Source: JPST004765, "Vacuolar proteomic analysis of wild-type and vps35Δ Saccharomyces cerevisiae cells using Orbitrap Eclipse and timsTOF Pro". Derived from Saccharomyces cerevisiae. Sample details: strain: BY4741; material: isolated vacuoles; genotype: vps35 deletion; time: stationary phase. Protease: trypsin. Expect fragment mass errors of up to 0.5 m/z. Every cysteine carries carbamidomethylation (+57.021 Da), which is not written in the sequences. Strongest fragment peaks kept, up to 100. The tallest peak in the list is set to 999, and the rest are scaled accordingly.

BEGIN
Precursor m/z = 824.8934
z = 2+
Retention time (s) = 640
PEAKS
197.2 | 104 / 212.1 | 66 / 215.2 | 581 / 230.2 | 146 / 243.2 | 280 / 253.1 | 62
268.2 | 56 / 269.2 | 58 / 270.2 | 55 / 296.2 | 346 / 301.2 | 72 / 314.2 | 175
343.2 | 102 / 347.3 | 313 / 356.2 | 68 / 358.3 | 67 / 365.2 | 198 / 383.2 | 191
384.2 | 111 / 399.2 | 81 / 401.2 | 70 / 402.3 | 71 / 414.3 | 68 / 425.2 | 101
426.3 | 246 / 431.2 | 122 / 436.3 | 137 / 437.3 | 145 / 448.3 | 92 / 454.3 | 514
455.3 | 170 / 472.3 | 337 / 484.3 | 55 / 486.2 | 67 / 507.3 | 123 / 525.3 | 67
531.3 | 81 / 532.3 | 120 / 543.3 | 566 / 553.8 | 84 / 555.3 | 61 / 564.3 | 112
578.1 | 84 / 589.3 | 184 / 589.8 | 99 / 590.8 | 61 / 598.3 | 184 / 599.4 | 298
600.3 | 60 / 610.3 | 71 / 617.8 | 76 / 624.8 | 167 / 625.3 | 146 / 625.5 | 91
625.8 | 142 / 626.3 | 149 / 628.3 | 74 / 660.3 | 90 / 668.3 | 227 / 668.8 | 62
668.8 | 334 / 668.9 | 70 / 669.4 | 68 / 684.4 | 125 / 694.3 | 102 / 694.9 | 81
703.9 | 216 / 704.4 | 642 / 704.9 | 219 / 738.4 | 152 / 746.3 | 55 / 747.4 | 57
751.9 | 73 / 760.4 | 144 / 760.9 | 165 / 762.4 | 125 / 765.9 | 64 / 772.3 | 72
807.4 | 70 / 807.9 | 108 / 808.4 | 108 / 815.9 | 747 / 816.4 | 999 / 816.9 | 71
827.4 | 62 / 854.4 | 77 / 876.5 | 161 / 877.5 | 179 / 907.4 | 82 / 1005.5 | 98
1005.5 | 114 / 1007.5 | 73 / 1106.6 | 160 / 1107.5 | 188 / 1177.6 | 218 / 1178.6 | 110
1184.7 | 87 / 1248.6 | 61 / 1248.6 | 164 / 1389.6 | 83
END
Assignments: precursor-H2O++ (815.9) | a2 (215.2) | b6 (543.3) | b5-H2O (454.3) | b3-H2O (296.2) | b5 (472.3) | y3 (347.3) | y5 (599.4) | b2 (243.2) | y12++ (668.3) | y10 (1177.6) | y13++ (703.9) | b4-H2O (383.2) | y10++ (589.3) | b3 (314.2) | b5-H2O isotope (455.3) | y11++ (624.8) | y11 (1248.6) | y7 (876.5) | y9 (1106.6) | b7-H2O (626.3) | y14++ (760.4) | y6 (762.4) | y8 (1005.5) | y10 isotope (1178.6) | y9++ (553.8) | b13 (1389.6) | b4 (401.2) | b6-H2O (525.3) | y5 isotope (600.3) | y4 (484.3)
Best hit: ELASAATENYDHSIK
Chance of being right: 0.99
Lower-ranked matches: none close
Mass error: -1.1 ppm
Intensity explained: 45%
Backbone bonds with an ion: 13 of 14
Species: Saccharomyces cerevisiae